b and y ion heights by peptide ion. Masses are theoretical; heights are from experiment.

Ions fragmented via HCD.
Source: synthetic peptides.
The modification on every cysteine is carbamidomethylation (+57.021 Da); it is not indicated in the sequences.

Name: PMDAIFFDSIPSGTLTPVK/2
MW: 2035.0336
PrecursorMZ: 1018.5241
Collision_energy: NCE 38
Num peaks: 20
147.113 10 y1
229.101 15 b2
246.181 5 y2
343.234 36 y3
344.127 100 b3
415.165 92 b4
444.282 18 y4
528.249 12 b5
557.366 2 y5
658.413 3 y6
675.317 5 b6
715.435 3 y7
802.467 2 y8
899.520 37 y9
937.412 1 b8
1012.604 2 y10
1099.636 4 y11
1214.663 4 y12
1361.731 5 y13
1508.800 3 y14

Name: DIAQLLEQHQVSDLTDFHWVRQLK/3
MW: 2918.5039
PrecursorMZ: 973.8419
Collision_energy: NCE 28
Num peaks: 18
229.118 67 b2
300.155 40 b3
428.214 59 b4
541.298 40 b5
544.357 21 y4
557.319 56 y8++
654.382 33 b6
721.899 32 y11++
783.425 23 b7
936.492 35 y15++
1005.021 51 y16++
1069.051 38 y17++
1133.572 100 y18++
1190.114 97 y19++
1246.656 66 y20++
1266.635 23 b21++
1310.685 30 y21++
1346.204 30 y22++

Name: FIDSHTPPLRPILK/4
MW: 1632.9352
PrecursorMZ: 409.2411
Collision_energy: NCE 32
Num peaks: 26
147.113 77 y1
235.670 1 y4++
260.197 23 y2
261.160 12 b2
300.642 7 b5++
311.880 6 y8+++
351.166 2 b6++
376.187 3 b3
391.249 26 y10+++
418.789 55 y7++
420.259 18 y11+++
458.602 29 y12+++
463.219 1 b4
467.316 100 y8++
470.334 15 y4
496.296 11 y13+++
517.840 24 y9++
586.369 5 y10++
626.435 6 y5
629.885 4 y11++
687.399 6 y12++
701.325 3 b6
739.519 12 y6
836.572 89 y7
933.624 63 y8
1034.672 10 y9

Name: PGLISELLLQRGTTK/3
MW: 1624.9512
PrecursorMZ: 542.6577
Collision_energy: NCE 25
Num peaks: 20
147.113 8 y1
155.081 25 b2
248.160 3 y2
268.166 25 b3
381.250 9 b4
402.240 5 y7++
458.782 3 y8++
515.324 10 y9++
562.331 3 y5
579.846 6 y10++
597.324 7 b6
610.872 3 b11++
623.362 65 y11++
679.904 62 y12++
690.389 7 y6
710.408 4 b7
736.446 44 y13++
764.956 100 y14++
803.473 5 y7
916.557 3 y8

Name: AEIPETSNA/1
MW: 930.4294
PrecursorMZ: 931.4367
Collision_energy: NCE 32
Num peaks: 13
201.087 21 b2
204.098 14 y2
291.130 4 y3
314.171 7 b3
392.178 18 y4
411.224 2 b4
521.220 2 y5
540.266 2 b5
618.273 100 y6
641.314 3 b6
728.346 1 b7
731.357 9 y7
842.389 1 b8

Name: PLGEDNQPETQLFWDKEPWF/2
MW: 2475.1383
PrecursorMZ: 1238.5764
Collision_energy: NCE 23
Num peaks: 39
211.144 3 b2
268.166 2 b3
352.166 12 y2
397.208 10 b4
449.218 100 y3
512.235 25 b5
578.261 9 y4
626.278 7 b6
706.356 17 y5
754.337 30 b7
821.383 17 y6
851.389 1 b8
861.912 1 y13++
925.941 1 y14++
949.950 1 b16++
980.432 5 b9
982.963 1 y15++
1007.462 14 y7
1014.471 19 b17++
1062.997 5 b18++
1081.480 3 b10
1104.997 1 y17++
1133.508 6 y18++
1154.531 10 y8
1156.037 10 b19++
1190.050 1 y19++
1209.538 5 b11
1267.615 5 y9
1322.622 8 b12
1395.673 2 y10
1469.691 7 b13
1496.721 2 y11
1625.763 1 y12
1655.770 3 b14
1722.816 14 y13
1770.797 4 b15
1850.875 1 y14
1898.892 2 b16
1964.918 2 y15

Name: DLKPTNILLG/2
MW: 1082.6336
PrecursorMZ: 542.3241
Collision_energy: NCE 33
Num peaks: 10
189.123 100 y2
229.118 14 b2
302.207 4 y3
335.182 5 b6++
357.213 3 b3
391.724 11 b7++
448.266 11 b8++
669.357 76 b6
782.441 98 b7
895.525 41 b8

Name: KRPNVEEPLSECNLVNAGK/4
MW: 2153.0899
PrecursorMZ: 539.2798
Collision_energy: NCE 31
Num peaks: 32
147.113 9 y1
204.134 20 y2
275.171 21 y3
285.156 4 b7+++
285.203 4 b2
355.201 2 b9+++
362.709 10 b6++
384.212 4 b10+++
389.214 58 y4
427.226 41 b11+++
427.230 41 b7++
438.224 7 y8++
475.756 50 b8++
488.283 100 y5
532.298 55 b9++
556.279 3 b14+++
575.814 34 b10++
595.367 4 b5
601.367 30 y6
640.336 38 b11++
715.410 32 y7
720.351 20 b12++
724.410 9 b6
777.372 44 b13++
833.914 7 b14++
853.453 29 b7
875.440 18 y8
1004.483 4 y9
1004.499 4 b18++
1063.589 6 b9
1091.515 6 y10
1279.664 2 b11

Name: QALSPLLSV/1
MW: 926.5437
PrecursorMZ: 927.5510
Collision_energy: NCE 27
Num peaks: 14
200.103 3 b2
205.118 1 y2
313.187 8 b3
318.202 5 y3
400.219 17 b4
431.286 1 y4
497.272 4 b5
528.339 100 y5
610.356 26 b6
615.371 25 y6
723.440 35 b7
728.455 5 y7
799.492 1 y8
810.472 15 b8

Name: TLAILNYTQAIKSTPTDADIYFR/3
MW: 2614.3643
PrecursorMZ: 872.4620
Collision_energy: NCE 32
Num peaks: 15
175.119 58 y1
215.139 76 b2
286.176 34 b3
399.260 34 b4
485.251 33 y3
598.335 57 y4
784.399 48 y6
863.444 52 y15++
995.499 35 y17++
1052.521 48 y18++
1097.526 100 y9
1109.063 25 y19++
1198.574 35 y10
1285.606 65 y11
1413.701 46 y12

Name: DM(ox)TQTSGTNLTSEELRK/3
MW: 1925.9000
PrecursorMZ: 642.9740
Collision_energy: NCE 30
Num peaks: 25
147.113 11 y1
263.070 88 b2
303.214 11 y2
364.117 22 b3
381.211 8 y6++
416.298 13 y3
431.735 17 y7++
488.277 3 y8++
492.176 3 b4
545.299 10 y9++
595.822 4 y10++
624.333 22 y11++
667.849 52 y12++
674.383 14 y5
718.373 100 y13++
761.415 60 y6
782.402 31 y14++
832.926 89 y15++
862.463 66 y7
975.547 11 y8
1089.590 12 y9
1190.638 3 y10
1247.659 6 y11
1334.691 7 y12
1435.739 9 y13

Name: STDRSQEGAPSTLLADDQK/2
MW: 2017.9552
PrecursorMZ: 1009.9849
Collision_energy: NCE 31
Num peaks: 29
147.113 15 y1
275.171 74 y2
390.198 38 y3
460.215 7 b4
505.225 38 y4
515.233 2 b10++
547.247 2 b5
576.262 51 y5
665.815 7 b13++
675.306 9 b6
689.346 35 y6
722.357 3 b14++
802.430 13 y7
804.348 30 b7
858.432 11 y16++
861.370 10 b8
903.478 7 y8
932.407 100 b9
990.510 2 y9
1029.460 3 b10
1087.563 49 y10
1116.492 11 b11
1215.622 11 y12
1217.539 13 b12
1330.623 22 b13
1443.707 17 b14
1514.745 10 b15
1629.771 9 b16
1744.798 10 b17

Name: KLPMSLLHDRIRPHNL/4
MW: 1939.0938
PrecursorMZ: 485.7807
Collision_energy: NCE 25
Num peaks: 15
132.102 30 y1
242.186 7 b2
386.548 3 y9+++
480.257 9 y4
510.789 3 y8++
557.312 3 b5
566.979 100 y14+++
579.318 10 y9++
603.674 4 b15+++
604.674 22 y15+++
635.860 7 y10++
636.358 5 y5
692.402 4 y11++
735.918 11 y12++
801.438 6 y13++